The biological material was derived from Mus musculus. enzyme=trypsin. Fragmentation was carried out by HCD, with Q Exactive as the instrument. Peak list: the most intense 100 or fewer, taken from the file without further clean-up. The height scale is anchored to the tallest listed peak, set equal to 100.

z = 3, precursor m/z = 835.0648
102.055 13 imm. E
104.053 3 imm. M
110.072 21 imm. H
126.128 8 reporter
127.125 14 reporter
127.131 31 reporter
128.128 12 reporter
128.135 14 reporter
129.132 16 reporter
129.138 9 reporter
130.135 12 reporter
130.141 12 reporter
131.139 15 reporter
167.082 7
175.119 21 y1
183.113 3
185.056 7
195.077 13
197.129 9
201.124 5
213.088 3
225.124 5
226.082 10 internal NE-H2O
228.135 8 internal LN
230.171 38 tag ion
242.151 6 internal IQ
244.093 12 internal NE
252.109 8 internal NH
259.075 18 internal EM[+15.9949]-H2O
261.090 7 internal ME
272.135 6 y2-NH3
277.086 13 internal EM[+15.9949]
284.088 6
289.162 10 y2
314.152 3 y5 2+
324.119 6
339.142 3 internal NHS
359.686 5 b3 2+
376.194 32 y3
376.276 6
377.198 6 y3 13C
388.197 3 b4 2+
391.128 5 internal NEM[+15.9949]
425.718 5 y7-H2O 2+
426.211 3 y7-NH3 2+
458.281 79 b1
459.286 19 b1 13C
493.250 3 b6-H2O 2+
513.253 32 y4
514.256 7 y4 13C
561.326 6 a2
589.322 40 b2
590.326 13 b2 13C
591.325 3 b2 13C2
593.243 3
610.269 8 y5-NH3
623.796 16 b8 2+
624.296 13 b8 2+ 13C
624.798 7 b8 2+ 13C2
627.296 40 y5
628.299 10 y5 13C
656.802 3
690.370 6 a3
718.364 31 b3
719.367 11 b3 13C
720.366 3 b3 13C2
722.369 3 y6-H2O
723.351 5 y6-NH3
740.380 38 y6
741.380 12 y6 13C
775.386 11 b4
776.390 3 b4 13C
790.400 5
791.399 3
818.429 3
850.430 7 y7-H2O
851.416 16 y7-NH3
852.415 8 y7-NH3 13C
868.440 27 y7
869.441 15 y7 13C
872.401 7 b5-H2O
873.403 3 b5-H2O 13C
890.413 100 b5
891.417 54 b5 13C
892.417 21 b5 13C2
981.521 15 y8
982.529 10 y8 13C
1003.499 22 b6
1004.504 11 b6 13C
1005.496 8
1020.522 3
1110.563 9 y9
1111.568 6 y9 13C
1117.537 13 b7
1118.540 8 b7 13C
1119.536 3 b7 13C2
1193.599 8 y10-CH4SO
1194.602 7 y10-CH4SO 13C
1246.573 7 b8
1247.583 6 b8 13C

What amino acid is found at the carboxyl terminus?
The residue is arginine (R).

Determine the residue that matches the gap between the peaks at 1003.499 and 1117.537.
The gap amounts to 114.038; the matching residue is asparagine (N) at residue mass 114.043.

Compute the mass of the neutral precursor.
It comes to 2502.173 Da, via (m/z − 1.00728) × 3.

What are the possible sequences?
#1 [+229.1629]-K[+100.0160]MEGDLNEM[+15.9949]EIQLNHSNR	probable, 90%

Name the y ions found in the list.
y1, y2, y3, y4, y5, y6, y7, y8 and y9.

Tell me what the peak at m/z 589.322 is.
m/z 589.322 is b2: the first 2 residues (KM), charge 1+.